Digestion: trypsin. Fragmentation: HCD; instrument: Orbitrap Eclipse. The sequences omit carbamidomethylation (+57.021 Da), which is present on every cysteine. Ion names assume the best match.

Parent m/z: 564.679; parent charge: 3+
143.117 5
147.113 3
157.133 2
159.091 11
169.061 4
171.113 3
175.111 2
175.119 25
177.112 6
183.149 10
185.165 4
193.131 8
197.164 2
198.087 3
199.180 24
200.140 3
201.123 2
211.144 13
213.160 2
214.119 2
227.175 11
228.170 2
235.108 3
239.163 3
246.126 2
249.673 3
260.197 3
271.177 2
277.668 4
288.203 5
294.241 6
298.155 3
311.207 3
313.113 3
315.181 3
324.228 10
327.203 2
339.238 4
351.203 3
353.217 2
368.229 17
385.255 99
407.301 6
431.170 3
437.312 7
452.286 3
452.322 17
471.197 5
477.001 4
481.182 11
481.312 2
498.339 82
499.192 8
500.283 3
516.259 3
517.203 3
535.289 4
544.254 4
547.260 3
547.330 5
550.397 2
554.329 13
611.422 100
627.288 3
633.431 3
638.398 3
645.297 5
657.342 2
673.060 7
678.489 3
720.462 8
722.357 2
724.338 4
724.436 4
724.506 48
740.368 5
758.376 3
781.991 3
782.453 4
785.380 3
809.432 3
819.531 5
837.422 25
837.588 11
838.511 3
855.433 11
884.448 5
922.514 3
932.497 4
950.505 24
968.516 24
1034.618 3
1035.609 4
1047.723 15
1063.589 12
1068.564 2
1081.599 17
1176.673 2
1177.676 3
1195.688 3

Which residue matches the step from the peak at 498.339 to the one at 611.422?
The two peaks differ by 113.083; this matches leucine or isoleucine (L/I), residue mass 113.084.

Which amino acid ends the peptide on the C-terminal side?
R (arginine).

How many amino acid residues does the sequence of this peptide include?
The peptide is 15 residues long.

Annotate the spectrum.
175.12 [y1], 288.20 [y2], 385.26 [y3], 193.13 [y3^2+], 498.34 [y4], 249.67 [y4^2+], 611.42 [y5], 724.51 [y6], 837.59 [y7], 1047.72 [y9], 781.99 [y14^2+], 517.20 [b5], 645.30 [b6], 855.43 [b8], 968.52 [b9], 1081.60 [b10], 271.18 [y2-17], 368.23 [y3-17], 481.31 [y4-17], 169.06 [b2-18], 313.11 [b4-18], 499.19 [b5-18], 627.29 [b6-18], 724.34 [b7-18], 837.42 [b8-18], 950.51 [b9-18], 1063.59 [b10-18], 1176.67 [b11-18], 183.15 [int PL-28], 199.18 [int LL-28], 211.14 [int PL], 227.18 [int LL], 315.18 [int WK], 324.23 [int PLL], 339.24 [int KPL], 437.31 [int PLLL], 452.32 [int KPLL], 550.40 [int PLLLI], 159.09 [immonium W], 1177.68 [b11-18 isotope]

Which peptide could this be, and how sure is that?
EGGSWKPLLLIIPLR [0.99]
Likely co-fragmented peptide: GCGGVIIGSAVSFLILK (3+), giving 147.11 [y1], 260.20 [y2], 431.17 [b5], 544.25 [b6], 633.43 [y5], 657.34 [b7], 720.46 [y6], 819.53 [y7], 1034.62 [y10]